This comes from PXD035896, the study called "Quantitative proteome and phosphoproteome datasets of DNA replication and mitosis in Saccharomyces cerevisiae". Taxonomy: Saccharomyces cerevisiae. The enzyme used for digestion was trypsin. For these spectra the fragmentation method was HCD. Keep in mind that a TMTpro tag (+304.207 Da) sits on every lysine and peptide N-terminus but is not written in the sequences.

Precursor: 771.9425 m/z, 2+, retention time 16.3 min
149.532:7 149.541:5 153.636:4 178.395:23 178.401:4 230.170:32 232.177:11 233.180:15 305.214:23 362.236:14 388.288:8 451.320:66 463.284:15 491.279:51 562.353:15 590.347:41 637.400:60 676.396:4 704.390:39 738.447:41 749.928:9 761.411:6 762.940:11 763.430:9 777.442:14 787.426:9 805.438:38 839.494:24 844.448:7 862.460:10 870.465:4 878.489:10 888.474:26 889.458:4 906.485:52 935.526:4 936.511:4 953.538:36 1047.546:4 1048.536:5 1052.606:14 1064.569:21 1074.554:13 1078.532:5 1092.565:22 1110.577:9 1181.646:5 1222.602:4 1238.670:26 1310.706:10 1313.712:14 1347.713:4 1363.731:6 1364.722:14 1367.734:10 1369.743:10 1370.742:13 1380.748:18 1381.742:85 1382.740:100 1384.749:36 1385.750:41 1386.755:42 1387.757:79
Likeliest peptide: GEVNTTWK
Est. probability: 0.99
PTMs: only the fixed ones
Precursor error: +0.4 ppm
Matched intensity: 50%
Backbone bonds with an ion: 7 of 7
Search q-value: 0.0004
Protein's organism: Saccharomyces cerevisiae
Observed mass: 1541.870 Da
Fragment assignments:
451.320,y1
637.400,y2
738.447,y3
839.494,y4
953.538,y5
1052.606,y6
1181.646,y7
362.236,b1
491.279,b2
590.347,b3
704.390,b4
805.438,b5
906.485,b6
1092.565,b7
935.526,y5-18
936.511,y5-17
787.426,b5-18
888.474,b6-18
889.458,b6-17
1074.554,b7-18
463.284,a2
562.353,a3
676.396,a4
777.442,a5
878.489,a6
1064.569,a7
762.940,p-18^2
763.430,p-17^2
305.214,cleaved tag